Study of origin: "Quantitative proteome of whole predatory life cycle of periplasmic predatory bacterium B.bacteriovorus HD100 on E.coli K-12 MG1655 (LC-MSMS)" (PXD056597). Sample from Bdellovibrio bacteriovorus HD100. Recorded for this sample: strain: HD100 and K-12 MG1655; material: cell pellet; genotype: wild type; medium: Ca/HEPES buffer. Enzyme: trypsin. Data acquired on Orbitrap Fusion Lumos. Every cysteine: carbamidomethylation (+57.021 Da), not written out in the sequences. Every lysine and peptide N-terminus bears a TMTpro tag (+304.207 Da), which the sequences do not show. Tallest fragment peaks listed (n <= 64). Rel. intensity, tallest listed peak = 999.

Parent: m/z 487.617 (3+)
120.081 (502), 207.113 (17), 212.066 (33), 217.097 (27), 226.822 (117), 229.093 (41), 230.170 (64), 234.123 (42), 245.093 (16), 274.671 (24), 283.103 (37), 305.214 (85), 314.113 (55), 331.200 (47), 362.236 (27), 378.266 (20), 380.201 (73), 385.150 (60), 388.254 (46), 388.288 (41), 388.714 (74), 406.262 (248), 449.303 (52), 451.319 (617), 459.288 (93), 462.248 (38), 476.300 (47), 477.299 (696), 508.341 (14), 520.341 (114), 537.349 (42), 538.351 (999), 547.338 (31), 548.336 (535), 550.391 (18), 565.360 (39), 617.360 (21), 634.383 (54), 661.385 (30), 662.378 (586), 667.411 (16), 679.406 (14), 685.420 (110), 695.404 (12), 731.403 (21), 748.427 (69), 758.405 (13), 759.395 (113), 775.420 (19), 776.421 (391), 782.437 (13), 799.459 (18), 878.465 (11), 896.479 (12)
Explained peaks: 451.319 is y(1) +K; 538.351 is y(2) +S; 685.420 is y(3) +F; 799.459 is y(4) +N; 406.262 is b(1) +T; 477.299 is b(2) +A; 548.336 is b(3) +A; 662.378 is b(4) +N; 776.421 is b(5) +N; 667.411 is y(3)-H2O; 782.437 is y(4)-NH3; 896.479 is y(5)-NH3; 459.288 is b(2)-H2O; 758.405 is b(5)-H2O; 759.395 is b(5)-NH3; 378.266 is a(1); 449.303 is a(2); 520.341 is a(3); 634.383 is a(4); 748.427 is a(5); 229.093 is internal-NN; 120.081 is Imm-F; 305.214 is cleaved tag
Likeliest peptide: TAANNFSK, 99%
Formula: C52[13C]14H107N13[15N]4O19
Calculated monoisotopic mass: 1459.8280 Da
Matched intensity: 82%
Bonds covered: 7 of 7
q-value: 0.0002
Organism: Bdellovibrio bacteriovorus
Order not shown by the fragments: none